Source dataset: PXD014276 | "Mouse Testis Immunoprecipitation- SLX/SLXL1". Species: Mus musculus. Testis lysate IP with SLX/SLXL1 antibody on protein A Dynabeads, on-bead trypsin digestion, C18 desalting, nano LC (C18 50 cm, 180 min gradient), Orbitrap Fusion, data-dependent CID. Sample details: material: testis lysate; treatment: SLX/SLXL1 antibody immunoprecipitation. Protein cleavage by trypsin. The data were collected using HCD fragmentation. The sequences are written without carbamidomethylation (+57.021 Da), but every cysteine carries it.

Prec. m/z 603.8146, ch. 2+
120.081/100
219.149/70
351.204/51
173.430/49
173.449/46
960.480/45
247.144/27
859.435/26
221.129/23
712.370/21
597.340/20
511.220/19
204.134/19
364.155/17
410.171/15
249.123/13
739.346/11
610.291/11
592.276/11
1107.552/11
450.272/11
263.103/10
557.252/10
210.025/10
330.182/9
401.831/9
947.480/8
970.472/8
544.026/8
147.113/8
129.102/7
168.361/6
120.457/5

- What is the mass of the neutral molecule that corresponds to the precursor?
  First m/z − 1.00728, then × 2: 1205.615 Da.

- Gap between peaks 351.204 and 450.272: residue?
  With a residue mass of 99.068, valine (V) matches the gap of 99.068.

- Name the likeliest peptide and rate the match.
  - VFTFDFVFGK: 99%

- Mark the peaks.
  120.081 = F immonium, 129.102 = y1-H2O, 147.113 = y1, 204.134 = y2, 219.149 = a2, 221.129 = int(FT-CO), 247.144 = b2, 249.123 = int(FT), 263.103 = int(FD), 330.182 = b3-H2O, 351.204 = y3, 410.171 = int(FDF), 450.272 = y4, 511.220 = int(FTFD), 592.276 = b5-H2O, 597.340 = y5, 610.291 = b5, 712.370 = y6, 739.346 = b6-H2O, 859.435 = y7, 960.480 = y8, 1107.552 = y9

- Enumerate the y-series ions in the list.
  y1, y2, y3, y4, y5, y6, y7, y8 and y9.